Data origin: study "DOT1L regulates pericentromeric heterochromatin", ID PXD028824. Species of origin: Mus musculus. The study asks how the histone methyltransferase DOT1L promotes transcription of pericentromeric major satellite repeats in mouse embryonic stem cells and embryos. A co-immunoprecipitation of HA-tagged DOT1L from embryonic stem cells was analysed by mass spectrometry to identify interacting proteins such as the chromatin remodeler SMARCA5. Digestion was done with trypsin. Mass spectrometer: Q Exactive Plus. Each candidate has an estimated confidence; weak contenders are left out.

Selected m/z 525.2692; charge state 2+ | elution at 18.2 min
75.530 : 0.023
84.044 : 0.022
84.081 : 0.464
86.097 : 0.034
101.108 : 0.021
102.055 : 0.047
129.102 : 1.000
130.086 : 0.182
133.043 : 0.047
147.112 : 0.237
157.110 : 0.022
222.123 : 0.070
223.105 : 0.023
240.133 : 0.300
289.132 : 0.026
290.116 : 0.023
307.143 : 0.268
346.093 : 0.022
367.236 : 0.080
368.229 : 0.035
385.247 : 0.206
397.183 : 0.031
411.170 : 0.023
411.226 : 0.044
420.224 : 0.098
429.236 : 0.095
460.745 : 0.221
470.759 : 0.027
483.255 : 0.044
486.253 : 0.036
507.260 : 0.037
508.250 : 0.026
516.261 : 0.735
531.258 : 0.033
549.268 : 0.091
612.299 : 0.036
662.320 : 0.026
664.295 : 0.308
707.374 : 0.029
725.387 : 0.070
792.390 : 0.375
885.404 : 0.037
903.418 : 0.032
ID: EKKDELC(+57.02)K (99%)
Modified residues: carbamidomethylation on C7 | Theoretical neutral mass: 1048.5223 Da | Intensity explained: 85% | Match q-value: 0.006 | Protein match: DNA topoisomerase 2-alpha (Top2a, Q01320) | Neutral mass: 1048.524 Da
Fragment matches: 147.11 y1; 307.14 y2; 420.22 y3; 549.27 y4; 664.30 y5; 792.39 y6; 460.75 y7++; 903.42 b7; 129.10 y1-H2O; 130.09 y1-NH3; 289.13 y2-H2O; 290.12 y2-NH3; 531.26 y4-H2O; 240.13 b2-H2O; 368.23 b3-H2O; 483.26 b4-H2O; 612.30 b5-H2O; 885.40 b7-H2O; 102.06 a1; 516.26 parent-H2O++; 486.25 int KDEL; 84.04 immonium E-H2O; 84.08 immonium K-NH3; 86.10 immonium L/I; 101.11 immonium K; 133.04 immonium C(cam)